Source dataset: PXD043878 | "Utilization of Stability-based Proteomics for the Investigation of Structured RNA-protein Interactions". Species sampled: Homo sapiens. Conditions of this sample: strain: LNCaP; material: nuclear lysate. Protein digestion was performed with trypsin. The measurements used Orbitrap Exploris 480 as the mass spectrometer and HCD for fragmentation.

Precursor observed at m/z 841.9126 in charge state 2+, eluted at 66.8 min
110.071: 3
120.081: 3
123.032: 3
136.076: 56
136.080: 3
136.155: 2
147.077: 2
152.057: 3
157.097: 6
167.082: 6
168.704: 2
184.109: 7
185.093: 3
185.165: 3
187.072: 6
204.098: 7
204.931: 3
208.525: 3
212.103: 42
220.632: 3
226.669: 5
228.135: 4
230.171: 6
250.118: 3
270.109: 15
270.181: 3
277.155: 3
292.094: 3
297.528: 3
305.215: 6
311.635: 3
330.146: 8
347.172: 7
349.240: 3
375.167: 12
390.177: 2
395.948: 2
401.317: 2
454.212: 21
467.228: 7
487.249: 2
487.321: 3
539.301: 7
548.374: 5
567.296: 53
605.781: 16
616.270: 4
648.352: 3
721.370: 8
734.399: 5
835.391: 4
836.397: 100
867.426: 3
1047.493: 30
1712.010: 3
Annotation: 204.10 = y(2), 454.21 = b(1), 567.30 = b(2), 721.37 = b(4), 836.40 = b(5), 1047.49 = b(7), 187.07 = y(2)-NH3, 539.30 = a(2), 157.10 = int. VG, 184.11 = int. PN-CO, 212.10 = int. PN, 228.14 = int. VGA, 270.11 = int. PGD, 270.18 = int. LVG, 277.16 = int. YL, 375.17 = int. PNY, 136.08 = imm(Y), 305.22 = whole tag
Proposed peptide: (+304.21)-C(+45.99)LPGDPNYLVGAN
Match probability: 99%
Mods: a TMTpro tag on the N-terminus and methylthio (MMTS) blocking on C1 | Calculated monoisotopic mass: 1681.8129 Da | Error: -1.3 ppm | Explained intensity: 73% | Backbone bonds with an ion: 6 of 12 | Protein match: Tight junction protein 1 (TJP1, Q07157) | Position in protein: 1727-1739 | Organism: Homo sapiens | Precursor neutral mass: 1681.811 Da | Cleavage: one end was not made by the enzyme | Order not fixed by the main ion series: P3-G4, P6-N7, Y8-G11, A12-N13